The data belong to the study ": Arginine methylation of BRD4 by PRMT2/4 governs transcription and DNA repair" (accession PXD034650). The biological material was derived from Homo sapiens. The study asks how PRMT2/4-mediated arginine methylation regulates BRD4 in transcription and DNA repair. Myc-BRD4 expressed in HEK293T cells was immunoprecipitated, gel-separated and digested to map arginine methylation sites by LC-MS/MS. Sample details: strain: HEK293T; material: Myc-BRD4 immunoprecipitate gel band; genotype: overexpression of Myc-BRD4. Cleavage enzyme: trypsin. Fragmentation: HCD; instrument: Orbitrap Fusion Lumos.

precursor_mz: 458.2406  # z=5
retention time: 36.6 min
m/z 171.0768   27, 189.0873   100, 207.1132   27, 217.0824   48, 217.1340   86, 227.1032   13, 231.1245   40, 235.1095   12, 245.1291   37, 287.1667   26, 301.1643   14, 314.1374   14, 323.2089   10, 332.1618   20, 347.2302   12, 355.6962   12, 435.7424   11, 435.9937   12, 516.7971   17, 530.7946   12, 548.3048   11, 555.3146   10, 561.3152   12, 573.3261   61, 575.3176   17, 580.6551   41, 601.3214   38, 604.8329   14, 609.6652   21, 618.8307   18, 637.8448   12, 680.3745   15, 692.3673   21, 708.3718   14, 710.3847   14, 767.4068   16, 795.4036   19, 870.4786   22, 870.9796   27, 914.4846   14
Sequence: SEPFSPS(+27.99)LRPEPPKHPESIK
Assignment confidence: doubtful
Other possibilities: SEPFSPSLRPEPPK(+27.99)HPESIK (doubtful)
The peaks do not settle the modification site.
Observed mass: 2286.167 Da
Annotated peaks for the first candidate: a2 at 189.0873, PF-CO internal at 217.1340, y5 at 573.3261, b2 at 217.0824, y15^3 at 580.6551, PF internal at 245.1291, y15^2 M+1 at 870.9796, FS-CO internal at 207.1132, y5^2 at 287.1667, y15^2 at 870.4786, y16^3 at 609.6652, PFS internal at 332.1618, y9^2 at 516.7971, PS(+27.99)LRPE internal at 708.3718, y6 at 710.3847, b3 at 314.1374, EP internal at 227.1032, FS internal at 235.1095, y3 at 347.2302, y6^2 at 355.6962, y14^3 at 548.3048, PPK internal at 323.2089, y5-H2O at 555.3146